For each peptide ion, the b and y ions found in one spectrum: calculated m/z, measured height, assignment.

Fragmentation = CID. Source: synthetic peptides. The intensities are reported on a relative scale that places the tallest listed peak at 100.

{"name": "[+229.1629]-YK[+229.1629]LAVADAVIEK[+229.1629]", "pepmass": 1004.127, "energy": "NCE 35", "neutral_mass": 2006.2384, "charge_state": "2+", "mass_to_charge": [376.276, 393.234, 487.790, 505.318, 552.863, 610.376, 618.402, 645.895, 695.429, 717.471, 750.491, 751.971, 788.508, 808.013, 816.492, 863.576, 903.535, 934.613, 974.572, 1033.681, 1073.640, 1104.718, 1144.677, 1219.745, 1257.762, 1290.782, 1389.851, 1502.935, 1615.019, 1631.977], "rel_int": [25, 3, 3, 26, 1, 22, 27, 21, 17, 8, 29, 11, 93, 17, 5, 29, 17, 35, 32, 30, 17, 16, 25, 100, 19, 17, 28, 17, 6, 21], "assignment": ["y1", "b1", "y7^2", "y2", "b6^2", "b7^2", "y3", "b8^2", "b9^2", "y4", "b2", "b10^2", "y5", "y11^2", "b11^2", "b3", "y6", "b4", "y7", "b5", "y8", "b6", "y9", "b7", "y10", "b8", "b9", "b10", "y11", "b11"]}

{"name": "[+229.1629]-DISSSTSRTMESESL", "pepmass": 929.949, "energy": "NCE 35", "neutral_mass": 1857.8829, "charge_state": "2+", "mass_to_charge": [345.197, 458.281, 532.283, 545.313, 564.251, 570.764, 582.807, 614.280, 632.345, 648.327, 657.796, 695.292, 701.312, 712.848, 719.377, 756.364, 796.339, 820.885, 864.401, 907.457, 952.440, 1039.472, 1063.558, 1140.520, 1227.552, 1295.646, 1314.584, 1401.616, 1424.689, 1514.700, 1640.764], "rel_int": [29, 10, 7, 9, 1, 1, 4, 3, 7, 9, 2, 2, 13, 61, 7, 15, 2, 100, 46, 20, 3, 6, 4, 7, 9, 2, 9, 26, 3, 27, 1], "assignment": ["b1", "b2", "b8^2", "b3", "y5", "y10^2", "b9^2", "y11^2", "b4", "b10^2", "y12^2", "y6", "y13^2", "b11^2", "b5", "b12^2", "y7", "b13^2", "b14^2", "b7", "y8", "y9", "b8", "y10", "y11", "b10", "y12", "y13", "b11", "y14", "b13"]}

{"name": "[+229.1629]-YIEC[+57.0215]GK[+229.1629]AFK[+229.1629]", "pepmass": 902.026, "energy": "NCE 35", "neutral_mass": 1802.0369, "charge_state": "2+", "mass_to_charge": [376.276, 393.234, 506.318, 523.344, 584.849, 605.339, 635.360, 640.857, 649.371, 705.913, 714.391, 795.391, 852.412, 951.639, 1008.661, 1168.691, 1209.670, 1280.707, 1297.734, 1410.818, 1427.776], "rel_int": [80, 21, 45, 19, 100, 51, 54, 57, 6, 91, 79, 32, 51, 17, 47, 86, 64, 80, 91, 71, 96], "assignment": ["y1", "b1", "b2", "y2", "y6^2", "b6^2", "b3", "b7^2", "y7^2", "y8^2", "b8^2", "b4", "b5", "y4", "y5", "y6", "b6", "b7", "y7", "y8", "b8"]}

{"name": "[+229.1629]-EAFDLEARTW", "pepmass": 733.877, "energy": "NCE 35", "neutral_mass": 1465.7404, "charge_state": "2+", "mass_to_charge": [306.145, 331.666, 359.213, 430.250, 445.722, 462.246, 533.283, 577.318, 581.309, 631.833, 662.326, 692.345, 775.410, 805.429, 890.437, 934.472, 1005.509, 1037.505, 1108.542], "rel_int": [3, 6, 17, 9, 3, 2, 69, 8, 32, 15, 4, 100, 70, 15, 7, 63, 8, 8, 14], "assignment": ["y2", "y5^2", "b1", "b2", "y7^2", "y3", "y4", "b3", "b8^2", "b9^2", "y5", "b4", "y6", "b5", "y7", "b6", "b7", "y8", "y9"]}

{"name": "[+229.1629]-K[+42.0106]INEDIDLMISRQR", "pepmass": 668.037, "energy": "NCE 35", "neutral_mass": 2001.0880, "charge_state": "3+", "mass_to_charge": [200.642, 230.143, 273.659, 303.178, 330.201, 378.726, 395.721, 400.276, 436.240, 452.263, 459.279, 492.782, 509.777, 513.360, 546.311, 550.295, 566.319, 606.837, 623.832, 627.403, 659.395, 688.354, 728.900, 745.375, 756.445, 772.416, 790.435, 801.917, 850.466, 871.472, 903.519, 914.495, 984.556, 1018.546, 1099.583, 1131.630, 1212.667, 1343.708], "rel_int": [1, 5, 1, 3, 3, 3, 4, 17, 4, 100, 1, 2, 4, 16, 8, 4, 97, 3, 19, 10, 6, 2, 4, 6, 14, 2, 5, 17, 12, 76, 7, 15, 5, 1, 51, 2, 4, 2], "assignment": ["b1^2", "y3^2", "y4^2", "y2", "y5^2", "b4^2", "y6^2", "b1", "b5^2", "y7^2", "y3", "b6^2", "y8^2", "b2", "y4", "b7^2", "y9^2", "b8^2", "y10^2", "b3", "y5", "y11^2", "b10^2", "y12^2", "b4", "b11^2", "y6", "y13^2", "b12^2", "b5", "y7", "b13^2", "b6", "y8", "b7", "y9", "b8", "b9"]}

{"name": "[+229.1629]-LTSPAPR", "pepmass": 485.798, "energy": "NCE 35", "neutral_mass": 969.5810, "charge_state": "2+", "mass_to_charge": [175.119, 272.172, 343.209, 440.262, 444.302, 527.294, 531.334, 628.341, 699.424, 796.477], "rel_int": [11, 9, 26, 17, 13, 14, 26, 55, 100, 5], "assignment": ["y1", "y2", "y3", "y4", "b2", "y5", "b3", "y6", "b5", "b6"]}

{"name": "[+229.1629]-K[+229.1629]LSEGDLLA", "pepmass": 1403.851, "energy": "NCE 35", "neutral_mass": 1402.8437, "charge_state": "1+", "mass_to_charge": [587.428, 700.512, 787.544, 916.587, 973.608, 1088.635, 1201.719, 1314.803], "rel_int": [13, 9, 5, 18, 4, 100, 31, 48], "assignment": ["b1", "b2", "b3", "b4", "b5", "b6", "b7", "b8"]}

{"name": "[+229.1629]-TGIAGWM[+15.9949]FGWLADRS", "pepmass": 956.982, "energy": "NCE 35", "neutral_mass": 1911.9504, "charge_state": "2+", "mass_to_charge": [501.323, 572.361, 804.400, 815.461, 904.461, 1651.814], "rel_int": [50, 50, 50, 50, 100, 50], "assignment": ["b3", "b4", "y7", "b6", "b14^2", "b13"]}

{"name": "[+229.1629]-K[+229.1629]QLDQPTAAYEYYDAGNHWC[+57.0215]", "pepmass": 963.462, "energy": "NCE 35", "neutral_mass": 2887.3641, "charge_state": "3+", "mass_to_charge": [294.218, 358.247, 365.128, 414.789, 430.161, 472.302, 502.187, 536.332, 584.858, 587.428, 616.230, 635.382, 657.746, 670.901, 673.251, 706.419, 715.487, 739.278, 744.288, 774.796, 787.951, 810.315, 828.571, 852.472, 859.315, 860.838, 909.365, 934.004, 943.598, 973.394, 1015.535, 1022.378, 1071.656, 1073.049, 1087.450, 1108.567, 1137.078, 1168.709, 1185.442, 1194.100, 1262.629, 1269.757, 1314.484, 1340.794, 1355.669, 1411.831, 1477.548, 1548.585, 1574.894, 1619.622, 1703.937, 1720.670, 1817.722, 1945.781], "rel_int": [1, 3, 3, 4, 1, 71, 6, 22, 5, 7, 2, 21, 2, 45, 9, 70, 4, 3, 29, 3, 26, 2, 8, 75, 13, 9, 7, 36, 33, 2, 17, 12, 26, 100, 1, 23, 13, 4, 25, 49, 17, 3, 11, 3, 3, 4, 11, 7, 1, 3, 2, 1, 4, 2], "assignment": ["b1^2", "b2^2", "y2", "b3^2", "y7^2", "b4^2", "y3", "b5^2", "b6^2", "b1", "y4", "b7^2", "y10^2", "b8^2", "y5", "b9^2", "b2", "y11^2", "y6", "y12^2", "b10^2", "y13^2", "b3", "b11^2", "y7", "y14^2", "y15^2", "b12^2", "b4", "y16^2", "b13^2", "y8", "b5", "b14^2", "y18^2", "b15^2", "b16^2", "b6", "y9", "b17^2", "b18^2", "b7", "y10", "b8", "b19^2", "b9", "y11", "y12", "b10", "y13", "b11", "y14", "y15", "y16"]}

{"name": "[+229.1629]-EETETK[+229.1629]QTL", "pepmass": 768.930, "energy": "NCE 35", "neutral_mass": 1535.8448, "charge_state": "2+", "mass_to_charge": [359.213, 474.782, 488.255, 525.306, 589.303, 589.827, 652.859, 703.382, 718.466, 819.514, 948.556, 1049.604, 1176.651, 1178.647], "rel_int": [19, 1, 22, 3, 59, 6, 100, 62, 44, 34, 9, 29, 3, 20], "assignment": ["b1", "y6^2", "b2", "y7^2", "b3", "y8^2", "b7^2", "b8^2", "y4", "y5", "y6", "y7", "b6", "y8"]}

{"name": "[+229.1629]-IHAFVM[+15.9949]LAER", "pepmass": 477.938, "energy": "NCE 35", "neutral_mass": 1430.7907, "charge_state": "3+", "mass_to_charge": [175.119, 240.660, 276.179, 304.162, 318.163, 343.254, 349.713, 367.697, 375.199, 399.247, 441.231, 480.313, 488.283, 529.307, 551.350, 564.826, 629.347, 635.318, 698.419, 734.387, 797.487, 881.455, 952.492], "rel_int": [8, 26, 43, 8, 10, 22, 100, 27, 35, 70, 25, 8, 51, 23, 52, 8, 12, 77, 27, 42, 9, 9, 3], "assignment": ["y1", "b2^2", "b3^2", "y2", "y5^2", "b1", "b4^2", "y6^2", "y3", "b5^2", "y7^2", "b2", "y4", "b7^2", "b3", "b8^2", "b9^2", "y5", "b4", "y6", "b5", "y7", "y8"]}

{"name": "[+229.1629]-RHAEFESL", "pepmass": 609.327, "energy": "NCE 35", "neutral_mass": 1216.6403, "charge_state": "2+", "mass_to_charge": [219.134, 348.177, 362.209, 386.271, 435.743, 495.245, 500.264, 523.330, 543.780, 594.367, 723.410, 832.384, 870.478, 999.521], "rel_int": [3, 6, 30, 7, 16, 3, 100, 4, 35, 9, 7, 7, 3, 6], "assignment": ["y2", "y3", "b4^2", "b1", "b5^2", "y4", "b6^2", "b2", "b7^2", "b3", "b4", "y7", "b5", "b6"]}